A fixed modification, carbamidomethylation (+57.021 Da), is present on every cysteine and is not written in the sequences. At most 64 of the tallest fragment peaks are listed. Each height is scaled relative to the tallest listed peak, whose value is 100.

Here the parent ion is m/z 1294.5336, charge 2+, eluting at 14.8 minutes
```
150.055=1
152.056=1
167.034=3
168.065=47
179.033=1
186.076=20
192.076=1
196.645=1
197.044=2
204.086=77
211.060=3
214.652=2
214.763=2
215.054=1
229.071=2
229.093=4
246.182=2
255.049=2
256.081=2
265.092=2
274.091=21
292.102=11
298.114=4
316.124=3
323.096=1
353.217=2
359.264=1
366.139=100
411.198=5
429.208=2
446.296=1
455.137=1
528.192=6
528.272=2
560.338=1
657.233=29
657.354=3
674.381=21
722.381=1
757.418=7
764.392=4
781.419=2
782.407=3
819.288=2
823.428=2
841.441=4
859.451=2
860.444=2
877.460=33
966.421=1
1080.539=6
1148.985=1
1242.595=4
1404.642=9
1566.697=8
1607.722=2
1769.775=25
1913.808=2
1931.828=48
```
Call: GGN(+1913.68)LSVK (confidence 90%)
Precursor error: -0.1 ppm
Matched intensity: 73%
Bonds covered: 4 of 6
Order taken from the database: L4-S5
Explained peaks: 366.14: ox HexHexNAc | 204.09: ox HexNAc | 168.07: ox HexNAc-2H2O | 877.46: Y1 | 657.23: ox HexHexNAcNeuAc | 674.38: Y0 | 274.09: ox NeuAc-H2O | 186.08: ox HexNAc-H2O | 292.10: ox NeuAc | 1404.64: Y4 | 1566.70: Y5 | 528.19: ox Hex2HexNAc | 1080.54: Y2 | 411.20: b5-H2O | 1242.60: Y3 | 229.09: b3 | 429.21: b5 | 246.18: y2 | 528.27: b6 | 446.30: y4 | 560.34: y5

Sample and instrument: Digestion was done with trypsin. Spectra were acquired by HCD fragmentation.